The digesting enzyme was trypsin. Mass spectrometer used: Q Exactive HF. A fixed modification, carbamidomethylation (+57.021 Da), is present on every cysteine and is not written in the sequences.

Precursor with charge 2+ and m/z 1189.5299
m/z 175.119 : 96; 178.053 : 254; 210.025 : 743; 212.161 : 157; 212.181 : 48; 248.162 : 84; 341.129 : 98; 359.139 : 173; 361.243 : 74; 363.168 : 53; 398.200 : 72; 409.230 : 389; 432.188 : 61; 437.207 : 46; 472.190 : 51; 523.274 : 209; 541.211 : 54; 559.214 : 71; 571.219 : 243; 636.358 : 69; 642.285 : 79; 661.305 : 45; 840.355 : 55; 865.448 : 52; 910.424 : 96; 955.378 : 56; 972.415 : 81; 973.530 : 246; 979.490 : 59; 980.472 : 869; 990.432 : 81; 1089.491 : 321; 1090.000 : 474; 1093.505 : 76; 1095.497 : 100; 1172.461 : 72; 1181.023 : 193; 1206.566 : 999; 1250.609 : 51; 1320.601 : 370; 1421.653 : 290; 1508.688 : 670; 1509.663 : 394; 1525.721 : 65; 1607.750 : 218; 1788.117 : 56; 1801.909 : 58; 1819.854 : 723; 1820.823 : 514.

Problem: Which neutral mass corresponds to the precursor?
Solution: 2377.045 Da [(m/z − 1.00728) × 2].

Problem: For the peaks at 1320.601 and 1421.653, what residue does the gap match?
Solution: For a gap of 101.052, the match is threonine (T), with residue mass 101.048.

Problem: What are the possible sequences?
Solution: EAPTCPDVSTNPEPCSLNPHR - 99%

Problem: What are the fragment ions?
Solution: y1 = 175.119 | internal-PTC-H2O = 341.129 | internal-PTC = 359.139 | y3 = 409.230 | y4 = 523.274 | b5-H2O = 541.211 | b5 = 559.214 | internal-PTCPD = 571.219 | y5 = 636.358 | y16(2+) = 910.424 | y8 = 980.472 | y17(2+) = 990.432 | y19(2+) = 1089.491 | y19(2+) M+1 = 1090.000 | precursor-NH3(2+) = 1181.023 | y10 = 1206.566 | y11 = 1320.601 | y12 = 1421.653 | y13 = 1508.688 | y14 = 1607.750 | y16 = 1819.854

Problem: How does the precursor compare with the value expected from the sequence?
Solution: Error +1.1 ppm vs. calculated m/z 1189.5286.

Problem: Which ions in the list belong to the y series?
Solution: y1, y3, y4, y5, y8, y10, y11, y12, y13, y14, y16, y17 and y19.

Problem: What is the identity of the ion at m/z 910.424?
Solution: The m/z 910.424 peak is y16(2+), meaning the last 16 residues (PDVSTNPEPCSLNPHR), charge 2+.

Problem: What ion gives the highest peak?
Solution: Ion y10 is the peak at m/z 1206.566: the last 10 residues (PEPCSLNPHR), charge 1+.